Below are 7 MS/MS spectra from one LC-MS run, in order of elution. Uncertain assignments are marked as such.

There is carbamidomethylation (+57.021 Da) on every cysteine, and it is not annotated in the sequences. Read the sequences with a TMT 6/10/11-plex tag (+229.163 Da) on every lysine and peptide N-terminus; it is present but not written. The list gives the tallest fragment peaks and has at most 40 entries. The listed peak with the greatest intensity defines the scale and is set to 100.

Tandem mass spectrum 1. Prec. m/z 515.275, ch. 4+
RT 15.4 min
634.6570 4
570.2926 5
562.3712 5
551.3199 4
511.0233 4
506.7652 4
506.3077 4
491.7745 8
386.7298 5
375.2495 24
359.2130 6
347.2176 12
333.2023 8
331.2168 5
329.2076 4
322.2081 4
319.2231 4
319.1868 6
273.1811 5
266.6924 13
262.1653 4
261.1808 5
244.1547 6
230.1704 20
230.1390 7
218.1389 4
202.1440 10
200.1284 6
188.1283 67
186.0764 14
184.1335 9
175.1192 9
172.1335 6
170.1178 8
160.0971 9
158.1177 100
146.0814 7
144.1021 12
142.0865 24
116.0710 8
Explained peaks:
* 175.1192 = y1 +R
* 266.6924 = y2++ +K
* 331.2168 = y3++ +E
* 359.2130 = b1 +E
* 570.2926 = b5++
* 322.2081 = y3-H2O++
* 386.7298 = y4-H2O++
* 511.0233 = p-NH3++++
* 230.1704 = cleaved tag
Peptide call: EQQKEEEEKR with a calcium ion in place of two protons (+37.947 Da) (unlocalised), tentative, 40%

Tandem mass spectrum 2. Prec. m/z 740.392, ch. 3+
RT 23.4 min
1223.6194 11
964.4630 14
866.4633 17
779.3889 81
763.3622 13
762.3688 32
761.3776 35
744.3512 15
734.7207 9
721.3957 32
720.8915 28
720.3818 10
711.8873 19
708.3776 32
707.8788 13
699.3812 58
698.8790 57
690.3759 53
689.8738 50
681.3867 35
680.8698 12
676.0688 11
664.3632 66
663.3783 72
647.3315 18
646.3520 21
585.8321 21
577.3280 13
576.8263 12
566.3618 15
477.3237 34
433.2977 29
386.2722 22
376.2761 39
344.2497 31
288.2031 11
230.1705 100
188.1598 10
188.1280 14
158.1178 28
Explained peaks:
* 376.2761 = y1 +K
* 477.3237 = y2 +T
* 720.8915 = y8++
* 386.2722 = b1 +R
* 664.3632 = b3 +YD
* 779.3889 = b4 +D
* 711.8873 = y8-H2O++
* 646.3520 = b3-H2O
* 647.3315 = b3-NH3
* 761.3776 = b4-H2O
* 762.3688 = b4-NH3
* 734.7207 = p-NH3+++
* 964.4630 = PE(ca)VQKD internal
* 230.1705 = cleaved tag
* 721.3957 = y8++ isotope
Peptide call: RYDDPEVQKDTK, carrying a calcium ion in place of two protons (+37.947 Da) at an undetermined site, tentative, 40%

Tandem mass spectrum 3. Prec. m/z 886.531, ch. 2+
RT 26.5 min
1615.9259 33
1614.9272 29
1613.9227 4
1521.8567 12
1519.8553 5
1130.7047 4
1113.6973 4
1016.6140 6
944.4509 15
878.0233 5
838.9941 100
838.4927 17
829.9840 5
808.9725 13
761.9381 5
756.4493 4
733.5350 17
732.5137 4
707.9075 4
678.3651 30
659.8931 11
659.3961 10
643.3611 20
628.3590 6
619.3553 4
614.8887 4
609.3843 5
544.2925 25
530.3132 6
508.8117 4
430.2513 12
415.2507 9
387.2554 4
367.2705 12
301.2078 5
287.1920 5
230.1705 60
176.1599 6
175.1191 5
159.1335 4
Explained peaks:
* 530.3132 = y3 +D(-h2o)GK
* 1016.6140 = y5 +KE
* 508.8117 = y5++
* 614.8887 = y7++ +VI
* 287.1920 = b1 +G
* 415.2507 = b2 +Q
* 544.2925 = b3 +E
* 643.3611 = b4 +V
* 756.4493 = b5 +I
* 1113.6973 = b6 +K
* 387.2554 = a2
* 878.0233 = p-NH3++
* 230.1705 = cleaved tag
Peptide call: GQEVIKED(-h2o)GK, fairly confident, 85%
Mods: dehydration on D8
Molecular formula: C70[13C]12H137N16[15N]3O23
Source protein: Titin (Ttn, A2ASS6)
Position in protein: 4848-4857

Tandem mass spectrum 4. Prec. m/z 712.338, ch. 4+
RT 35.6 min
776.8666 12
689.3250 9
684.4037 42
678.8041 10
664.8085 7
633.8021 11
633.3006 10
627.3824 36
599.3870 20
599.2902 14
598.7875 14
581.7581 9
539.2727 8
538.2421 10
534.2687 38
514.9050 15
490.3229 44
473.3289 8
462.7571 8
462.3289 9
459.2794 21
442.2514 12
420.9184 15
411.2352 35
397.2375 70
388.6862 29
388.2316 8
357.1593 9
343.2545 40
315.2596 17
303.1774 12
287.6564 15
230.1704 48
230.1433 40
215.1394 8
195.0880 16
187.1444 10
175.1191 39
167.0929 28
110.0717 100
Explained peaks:
* 175.1191 = y1 +R
* 459.2794 = y3 +QR
* 230.1433 = y3++
* 287.6564 = y4++ +D
* 388.6862 = y6++ +SD
* 538.2421 = y9++ +PSD
* 581.7581 = y10++ +S
* 343.2545 = b1 +L
* 490.3229 = b2 +F
* 627.3824 = b3 +H
* 684.4037 = b4 +G
* 411.2352 = b5++ +H
* 534.2687 = b7++ +MD
* 598.7875 = b8++ +E
* 678.8041 = b9++ +C
* 442.2514 = y3-NH3
* 776.8666 = b11-H2O++
* 315.2596 = a1
* 462.3289 = a2
* 599.3870 = a3
* 167.0929 = HG-CO internal
* 187.1444 = LT-CO internal
* 195.0880 = HG internal
* 215.1394 = LT internal
* 110.0717 = imm(H)
* 230.1704 = cleaved tag
* 599.2902 = b8++ isotope
Peptide call: LFHGHMDECLTISPSDSDDQRR via the M+1 peak, confident, 99%
Mods: only the fixed ones
Molecular formula: C115[13C]4H186N35[15N]O41S2
Source protein: Ryanodine receptor 1 (Ryr1, E9PZQ0)
Position in protein: 223-244

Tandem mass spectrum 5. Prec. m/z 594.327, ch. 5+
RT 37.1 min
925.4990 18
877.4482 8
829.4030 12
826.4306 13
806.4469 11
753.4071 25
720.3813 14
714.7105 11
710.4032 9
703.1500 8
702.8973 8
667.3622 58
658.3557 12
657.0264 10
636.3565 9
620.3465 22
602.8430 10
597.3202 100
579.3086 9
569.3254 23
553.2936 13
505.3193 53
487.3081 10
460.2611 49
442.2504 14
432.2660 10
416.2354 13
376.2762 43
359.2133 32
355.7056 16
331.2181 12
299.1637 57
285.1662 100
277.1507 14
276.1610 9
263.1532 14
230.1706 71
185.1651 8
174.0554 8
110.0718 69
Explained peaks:
* 376.2762 = y1 +K
* 505.3193 = y2 +E
* 620.3465 = y3 +D
* 806.4469 = y5 +SV
* 602.8430 = y8++ +REI
* 667.3622 = y9++ +E
* 657.0264 = y12+++ +YKD
* 720.3813 = y13+++ +W(kyn)
* 753.4071 = y14+++ +V
* 359.2133 = b1 +E
* 460.2611 = b2 +T
* 597.3202 = b3 +H
* 299.1637 = b3++
* 710.4032 = b4 +I
* 355.7056 = b4++
* 487.3081 = y2-H2O
* 658.3557 = y9-H2O++
* 442.2504 = b2-H2O
* 579.3086 = b3-H2O
* 331.2181 = a1
* 432.2660 = a2
* 569.3254 = a3
* 636.3565 = YKD internal
* 826.4306 = W(kyn)YKD internal
* 110.0718 = imm(H)
* 230.1706 = cleaved tag
Peptide call: ETHIVW(kyn)YKDEREISVDEK, fairly confident, 85%
Mods: oxidation to kynurenine on W6
Molecular formula: C124[13C]12H214N29[15N]3O41
Source protein: Myomesin-1 (Myom1, Q62234)
Position in protein: 1368-1385

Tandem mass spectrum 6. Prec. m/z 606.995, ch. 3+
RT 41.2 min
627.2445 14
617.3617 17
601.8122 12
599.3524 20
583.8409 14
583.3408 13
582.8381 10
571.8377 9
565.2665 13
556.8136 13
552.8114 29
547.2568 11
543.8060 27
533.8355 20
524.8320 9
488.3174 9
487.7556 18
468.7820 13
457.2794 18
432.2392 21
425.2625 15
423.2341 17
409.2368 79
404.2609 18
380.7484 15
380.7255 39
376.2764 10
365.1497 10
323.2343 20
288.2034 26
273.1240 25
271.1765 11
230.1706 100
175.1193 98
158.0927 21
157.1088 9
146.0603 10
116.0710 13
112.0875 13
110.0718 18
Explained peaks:
* 175.1193 = y1 +R
* 288.2034 = y2 +L
* 488.3174 = y4 +SL
* 617.3617 = y5 +E
* 404.2609 = b3++ +YKG
* 487.7556 = b4++ +E(ca)
* 601.8122 = b6++ +LD
* 157.1088 = y1-H2O
* 158.0927 = y1-NH3
* 271.1765 = y2-NH3
* 599.3524 = y5-H2O
* 112.0875 = imm(R-NH3)
* 230.1706 = cleaved tag
Peptide call: YKGELDESLLR and a calcium ion in place of two protons (+37.947 Da), position not fixed by the fragments, fairly confident, 90%
Source protein: Myomesin-1 (Myom1, Q62234)
Position in protein: 353-363

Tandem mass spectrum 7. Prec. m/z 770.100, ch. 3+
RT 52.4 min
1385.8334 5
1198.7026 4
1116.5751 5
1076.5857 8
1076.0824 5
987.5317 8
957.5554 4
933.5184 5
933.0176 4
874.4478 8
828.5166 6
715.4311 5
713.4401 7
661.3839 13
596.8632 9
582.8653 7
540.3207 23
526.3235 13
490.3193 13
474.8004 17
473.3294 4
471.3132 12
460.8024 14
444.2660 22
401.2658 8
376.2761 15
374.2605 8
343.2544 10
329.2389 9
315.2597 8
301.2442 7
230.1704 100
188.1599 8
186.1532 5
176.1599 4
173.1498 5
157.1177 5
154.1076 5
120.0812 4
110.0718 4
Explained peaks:
* 376.2761 = y1 +K
* 490.3193 = y2 +N
* 874.4478 = y6
* 987.5317 = y7 +L
* 1116.5751 = y8 +E
* 933.0176 = y12++
* 329.2389 = b1 +V
* 444.2660 = b2 +D
* 401.2658 = b3++ +K
* 474.8004 = b4++ +F
* 540.3207 = b5++ +M
* 596.8632 = b6++ +I
* 661.3839 = b7++ +E
* 301.2442 = a1
* 120.0812 = imm(F)
* 230.1704 = cleaved tag
* 933.5184 = y12++ isotope
Peptide call: VDKFMIELD(-h2o)GTENK, leaning, 75%; VDKFMIELDGT(-h2o)ENK, doubtful, 10%
Positional isomers that this scan does not fully resolve.
Source protein: Beta-enolase (Eno3, P21550)
Position in protein: 90-103

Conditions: Sample source (organism): Mus musculus. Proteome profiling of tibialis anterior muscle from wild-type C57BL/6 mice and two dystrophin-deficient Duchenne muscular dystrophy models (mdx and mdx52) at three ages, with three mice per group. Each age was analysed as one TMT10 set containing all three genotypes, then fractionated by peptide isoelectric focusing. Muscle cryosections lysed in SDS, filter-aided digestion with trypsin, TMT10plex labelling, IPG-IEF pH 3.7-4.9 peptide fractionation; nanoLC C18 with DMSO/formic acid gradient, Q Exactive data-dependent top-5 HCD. Proteins were cut into peptides with trypsin. Acquired on Q Exactive with HCD.